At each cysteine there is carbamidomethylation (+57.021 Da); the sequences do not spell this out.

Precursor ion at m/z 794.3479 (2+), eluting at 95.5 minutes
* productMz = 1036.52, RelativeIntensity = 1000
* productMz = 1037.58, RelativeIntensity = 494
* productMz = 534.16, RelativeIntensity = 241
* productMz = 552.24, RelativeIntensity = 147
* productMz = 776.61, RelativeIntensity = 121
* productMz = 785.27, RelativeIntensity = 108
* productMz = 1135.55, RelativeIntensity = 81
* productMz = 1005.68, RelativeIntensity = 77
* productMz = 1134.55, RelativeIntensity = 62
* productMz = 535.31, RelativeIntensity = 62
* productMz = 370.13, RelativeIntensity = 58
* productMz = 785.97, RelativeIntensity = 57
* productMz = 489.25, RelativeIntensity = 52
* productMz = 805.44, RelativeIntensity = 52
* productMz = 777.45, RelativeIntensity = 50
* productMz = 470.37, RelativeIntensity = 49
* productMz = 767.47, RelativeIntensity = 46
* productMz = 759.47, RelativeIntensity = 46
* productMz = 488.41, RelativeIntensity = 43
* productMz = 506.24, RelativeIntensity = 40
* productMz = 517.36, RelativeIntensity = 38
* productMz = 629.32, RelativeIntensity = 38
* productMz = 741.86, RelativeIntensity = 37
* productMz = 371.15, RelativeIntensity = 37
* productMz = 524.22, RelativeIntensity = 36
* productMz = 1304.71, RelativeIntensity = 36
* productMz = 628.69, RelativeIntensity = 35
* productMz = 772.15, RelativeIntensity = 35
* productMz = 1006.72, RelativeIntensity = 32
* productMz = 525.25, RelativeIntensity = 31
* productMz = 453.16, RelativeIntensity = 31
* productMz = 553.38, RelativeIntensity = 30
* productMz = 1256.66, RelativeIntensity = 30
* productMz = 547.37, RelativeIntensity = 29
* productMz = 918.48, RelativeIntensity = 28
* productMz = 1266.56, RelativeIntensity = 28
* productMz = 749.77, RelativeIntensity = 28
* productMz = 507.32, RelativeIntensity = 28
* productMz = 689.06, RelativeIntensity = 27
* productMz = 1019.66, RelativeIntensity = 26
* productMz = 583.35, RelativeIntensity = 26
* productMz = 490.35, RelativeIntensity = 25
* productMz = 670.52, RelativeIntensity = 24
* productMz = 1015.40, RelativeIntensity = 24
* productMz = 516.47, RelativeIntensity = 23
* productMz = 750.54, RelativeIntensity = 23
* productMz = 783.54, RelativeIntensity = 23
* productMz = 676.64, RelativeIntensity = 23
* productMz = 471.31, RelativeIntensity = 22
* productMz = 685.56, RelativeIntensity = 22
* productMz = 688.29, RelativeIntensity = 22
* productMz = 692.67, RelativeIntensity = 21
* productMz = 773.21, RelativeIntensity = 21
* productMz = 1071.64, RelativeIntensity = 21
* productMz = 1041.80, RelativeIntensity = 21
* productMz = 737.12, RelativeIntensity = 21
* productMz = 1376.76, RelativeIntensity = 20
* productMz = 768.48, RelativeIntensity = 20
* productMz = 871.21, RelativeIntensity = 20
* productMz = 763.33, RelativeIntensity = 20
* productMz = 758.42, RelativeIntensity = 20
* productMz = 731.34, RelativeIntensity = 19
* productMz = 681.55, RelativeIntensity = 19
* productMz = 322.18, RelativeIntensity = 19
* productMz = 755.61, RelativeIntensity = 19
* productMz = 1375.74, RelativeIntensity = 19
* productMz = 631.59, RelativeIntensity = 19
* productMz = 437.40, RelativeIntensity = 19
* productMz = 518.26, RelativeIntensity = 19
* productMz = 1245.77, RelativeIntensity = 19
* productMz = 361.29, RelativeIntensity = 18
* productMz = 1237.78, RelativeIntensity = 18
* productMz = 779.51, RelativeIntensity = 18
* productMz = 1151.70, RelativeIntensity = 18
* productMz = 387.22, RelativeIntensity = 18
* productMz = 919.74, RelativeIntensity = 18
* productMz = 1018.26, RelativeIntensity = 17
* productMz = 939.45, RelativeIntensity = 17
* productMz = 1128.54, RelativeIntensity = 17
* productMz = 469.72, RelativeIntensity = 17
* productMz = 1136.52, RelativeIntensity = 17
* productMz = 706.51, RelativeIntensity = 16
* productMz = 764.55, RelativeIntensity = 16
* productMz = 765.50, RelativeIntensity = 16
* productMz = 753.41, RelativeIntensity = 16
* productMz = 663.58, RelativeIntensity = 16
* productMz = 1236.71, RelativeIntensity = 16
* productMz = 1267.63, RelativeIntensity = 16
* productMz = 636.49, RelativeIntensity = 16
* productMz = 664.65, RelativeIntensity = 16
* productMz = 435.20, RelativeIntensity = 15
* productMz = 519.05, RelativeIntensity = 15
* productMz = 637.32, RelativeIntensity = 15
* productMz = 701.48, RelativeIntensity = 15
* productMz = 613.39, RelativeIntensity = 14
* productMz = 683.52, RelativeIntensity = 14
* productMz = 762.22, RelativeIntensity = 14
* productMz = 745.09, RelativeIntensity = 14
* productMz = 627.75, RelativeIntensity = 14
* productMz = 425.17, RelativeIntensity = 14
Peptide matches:
1) GM(+15.99)FTVPGDGCIDFR (confidence 0.99)
Share of listed intensity explained: 52% | Backbone bonds with an ion: 5 of 13 | Protein match: Inosose dehydratase (iolE, P42416) | Protein positions: 237-250 | Organism: Bacillus subtilis | Observed mass: 1586.681 Da | Stretches of unproven order: G1-T4, G7-D8, G9-D12, F13-R14
Fragment annotation: 453.16 is b4; 470.37 is y8++; 524.22 is a5; 534.16 is b5-H2O; 535.31 is b5-H2O 13C; 552.24 is b5; 553.38 is b5 13C; 688.29 is b7-H2O; 767.47 is y6; 768.48 is y6 13C; 785.27 is parent-H2O++; 1036.52 is y9; 1037.58 is y9 13C; 1135.55 is y10; 1136.52 is y10 13C; 1266.56 is b12; 1267.63 is b12 13C

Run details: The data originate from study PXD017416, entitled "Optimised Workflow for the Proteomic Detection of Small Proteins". This one is from Bacillus subtilis subsp. subtilis str. 168. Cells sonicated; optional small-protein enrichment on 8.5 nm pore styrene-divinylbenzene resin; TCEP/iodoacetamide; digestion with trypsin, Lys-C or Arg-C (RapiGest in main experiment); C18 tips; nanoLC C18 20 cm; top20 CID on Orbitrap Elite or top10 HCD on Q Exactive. The sample: strain: 168 trp+; material: cells; extract: trypsin digest; method: LTQ Orbitrap Elite, CID. The proteins underwent trypsin digestion. The experiment used CID for fragmentation. The fragment scans are low resolution (about ±0.5 m/z).